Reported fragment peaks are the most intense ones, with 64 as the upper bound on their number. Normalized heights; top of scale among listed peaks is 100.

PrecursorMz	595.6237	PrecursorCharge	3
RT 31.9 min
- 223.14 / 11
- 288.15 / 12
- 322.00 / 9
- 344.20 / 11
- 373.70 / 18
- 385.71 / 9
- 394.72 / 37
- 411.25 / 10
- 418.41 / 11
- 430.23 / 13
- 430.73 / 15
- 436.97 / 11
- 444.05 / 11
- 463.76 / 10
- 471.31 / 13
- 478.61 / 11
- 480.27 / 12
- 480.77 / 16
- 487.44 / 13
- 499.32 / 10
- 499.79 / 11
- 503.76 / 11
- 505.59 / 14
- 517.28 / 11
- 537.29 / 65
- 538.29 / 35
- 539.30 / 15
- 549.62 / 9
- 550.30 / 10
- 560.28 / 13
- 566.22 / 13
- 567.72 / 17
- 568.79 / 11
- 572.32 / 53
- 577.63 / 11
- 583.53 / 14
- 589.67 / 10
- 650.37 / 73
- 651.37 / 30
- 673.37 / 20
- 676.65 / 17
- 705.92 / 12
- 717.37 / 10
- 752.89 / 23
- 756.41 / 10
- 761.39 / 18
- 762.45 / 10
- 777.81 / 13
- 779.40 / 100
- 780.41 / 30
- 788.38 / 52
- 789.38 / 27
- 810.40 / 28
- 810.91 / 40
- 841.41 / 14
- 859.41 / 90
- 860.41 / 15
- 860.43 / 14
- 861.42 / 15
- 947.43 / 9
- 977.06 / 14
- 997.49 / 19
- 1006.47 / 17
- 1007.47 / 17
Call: RNLGMTDAFELGKADF
Confidence: almost certain
Modifications: none | Elemental formula: C78H121N21O25S | Share of listed intensity explained: 60% | Observed mass: 1783.849 Da | Order not fixed by the main ion series: R1-M5
Marked peaks:
- 223.14 / 11 <?>
- 288.15 / 12 <?>
- 322.00 / 9 <?>
- 344.20 / 11 <?>
- 373.70 / 18 <?>
- 385.71 / 9 <?>
- 394.72 / 37 <b7++>
- 411.25 / 10 <?>
- 418.41 / 11 <?>
- 430.23 / 13 <b8++>
- 430.73 / 15 <?>
- 436.97 / 11 <?>
- 444.05 / 11 <?>
- 463.76 / 10 <y8++>
- 471.31 / 13 <?>
- 478.61 / 11 <?>
- 480.27 / 12 <y4+>
- 480.77 / 16 <?>
- 487.44 / 13 <?>
- 499.32 / 10 <y9++>
- 499.79 / 11 <?>
- 503.76 / 11 <b9++>
- 505.59 / 14 <?>
- 517.28 / 11 <?>
- 537.29 / 65 <y5+>
- 538.29 / 35 <?>
- 539.30 / 15 <?>
- 549.62 / 9 <?>
- 550.30 / 10 <?>
- 560.28 / 13 <?>
- 566.22 / 13 <?>
- 567.72 / 17 <?>
- 568.79 / 11 <?>
- 572.32 / 53 <b5+>
- 577.63 / 11 <?>
- 583.53 / 14 <?>
- 589.67 / 10 <p-H2O+++>
- 650.37 / 73 <y6+>
- 651.37 / 30 <y6+ M+1>
- 673.37 / 20 <b6+>
- 676.65 / 17 <?>
- 705.92 / 12 <?>
- 717.37 / 10 <b13++>
- 752.89 / 23 <b14++>
- 756.41 / 10 <?>
- 761.39 / 18 <y7-H2O+>
- 762.45 / 10 <y7-H2O+ M+1>
- 777.81 / 13 <?>
- 779.40 / 100 <y7+>
- 780.41 / 30 <y7+ M+1>
- 788.38 / 52 <b7+>
- 789.38 / 27 <b7+ M+1>
- 810.40 / 28 <b15++>
- 810.91 / 40 <?>
- 841.41 / 14 <b8-H2O+>
- 859.41 / 90 <b8+>
- 860.41 / 15 <b8+ M+1>
- 860.43 / 14 <?>
- 861.42 / 15 <?>
- 947.43 / 9 <?>
- 977.06 / 14 <?>
- 997.49 / 19 <y9+>
- 1006.47 / 17 <b9+>
- 1007.47 / 17 <?>

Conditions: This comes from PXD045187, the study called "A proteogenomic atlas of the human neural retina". This one is from Homo sapiens. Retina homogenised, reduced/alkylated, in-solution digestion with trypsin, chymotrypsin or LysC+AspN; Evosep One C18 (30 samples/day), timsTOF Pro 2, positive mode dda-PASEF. Sample conditions: material: neural retina; clinical group: healthy (no visual impairment). Protease for the digest: chymotrypsin. Instrument: timsTOF Pro 2. Expect fragment mass errors of up to 0.5 m/z.